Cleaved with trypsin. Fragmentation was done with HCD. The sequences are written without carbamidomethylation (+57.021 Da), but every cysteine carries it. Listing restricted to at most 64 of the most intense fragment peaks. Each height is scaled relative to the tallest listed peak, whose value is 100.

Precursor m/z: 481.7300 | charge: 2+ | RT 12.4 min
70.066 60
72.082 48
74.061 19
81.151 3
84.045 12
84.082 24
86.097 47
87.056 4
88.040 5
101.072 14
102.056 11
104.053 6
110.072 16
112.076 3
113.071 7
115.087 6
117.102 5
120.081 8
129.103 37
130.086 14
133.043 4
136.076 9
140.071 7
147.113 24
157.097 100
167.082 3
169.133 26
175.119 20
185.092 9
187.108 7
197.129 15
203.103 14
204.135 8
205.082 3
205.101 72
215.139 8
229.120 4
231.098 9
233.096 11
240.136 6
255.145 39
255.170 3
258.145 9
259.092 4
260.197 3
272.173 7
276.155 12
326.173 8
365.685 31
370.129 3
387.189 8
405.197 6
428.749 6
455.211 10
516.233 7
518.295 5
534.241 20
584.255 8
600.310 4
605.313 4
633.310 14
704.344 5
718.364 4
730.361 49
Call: TMPVEEEK
Certainty: 0.99
Not ruled out: none found
Modifications: none
Formula: C40H67N9O16S
Precursor mass error: +2.9 ppm
Intensity explained: 59%
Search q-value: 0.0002
Observed mass: 961.445 Da
Peak identities:
ion	m/z
Imm-P	70.066
Imm-V	72.082
a1	74.061
Imm-E-H2O	84.045
Imm-K-NH3	84.082
Imm-E	102.056
Imm-M	104.053
y1-H2O	129.103
y1-NH3	130.086
y1	147.113
internal-PV-CO	169.133
internal-PV	197.129
a2	205.101
internal-VE	229.120
internal-EE-CO	231.098
b2	233.096
y2-H2O	258.145
internal-EE	259.092
y2	276.155
internal-PVE	326.173
y6²⁺	365.685
y3-H2O	387.189
y3	405.197
internal-PVEE	455.211
y4-H2O	516.233
y4	534.241
internal-PVEEE	584.255
y5	633.310
y6	730.361